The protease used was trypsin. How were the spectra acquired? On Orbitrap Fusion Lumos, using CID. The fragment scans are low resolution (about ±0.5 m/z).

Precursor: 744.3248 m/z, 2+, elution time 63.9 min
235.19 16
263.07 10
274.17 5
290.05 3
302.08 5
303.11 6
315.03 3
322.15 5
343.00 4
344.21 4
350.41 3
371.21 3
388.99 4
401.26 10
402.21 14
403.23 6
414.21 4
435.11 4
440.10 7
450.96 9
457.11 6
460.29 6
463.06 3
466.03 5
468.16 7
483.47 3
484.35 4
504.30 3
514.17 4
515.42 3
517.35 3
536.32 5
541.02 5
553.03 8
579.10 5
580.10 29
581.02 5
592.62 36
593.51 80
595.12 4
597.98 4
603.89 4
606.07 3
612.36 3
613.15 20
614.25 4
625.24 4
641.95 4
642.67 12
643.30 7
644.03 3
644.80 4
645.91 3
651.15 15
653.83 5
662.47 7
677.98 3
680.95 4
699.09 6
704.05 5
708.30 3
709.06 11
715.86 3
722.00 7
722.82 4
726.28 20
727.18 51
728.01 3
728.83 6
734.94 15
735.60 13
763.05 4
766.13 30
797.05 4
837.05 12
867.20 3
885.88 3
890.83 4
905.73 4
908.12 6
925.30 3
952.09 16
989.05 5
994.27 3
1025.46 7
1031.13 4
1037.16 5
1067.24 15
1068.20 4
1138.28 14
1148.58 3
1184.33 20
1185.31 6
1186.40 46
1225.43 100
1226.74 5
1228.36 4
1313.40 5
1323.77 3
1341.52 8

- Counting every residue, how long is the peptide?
  A total of 12 residues.

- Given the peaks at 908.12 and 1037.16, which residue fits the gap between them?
  The residue matching the gap of 129.04 is glutamate (E), residue mass 129.04.

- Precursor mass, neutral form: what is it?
  M = (m/z − 1.00728) × 2 = 1486.635 Da.

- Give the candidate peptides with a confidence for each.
  YVSADDAWEEFR
Reliability: very strong
Alternative assignments: -

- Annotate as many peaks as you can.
  450.96 -> y3; 580.10 -> y4; 766.13 -> y5; 837.05 -> y6; 952.09 -> y7; 1067.24 -> y8; 1138.28 -> y9; 1225.43 -> y10; 613.15 -> y10^2+; 263.07 -> b2; 651.15 -> b6; 722.00 -> b7; 908.12 -> b8; 1037.16 -> b9; 1313.40 -> b11; 704.05 -> b7-H2O; 235.19 -> a2; 734.94 -> p-H2O^2+; 581.02 -> y4 iso1; 722.82 -> b7 iso1; 1068.20 -> y8 iso1

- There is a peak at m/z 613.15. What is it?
  m/z 613.15 corresponds to y10^2+, i.e. the last 10 residues (SADDAWEEFR), charge 2+.

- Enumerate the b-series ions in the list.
  b2, b6, b7, b8, b9 and b11.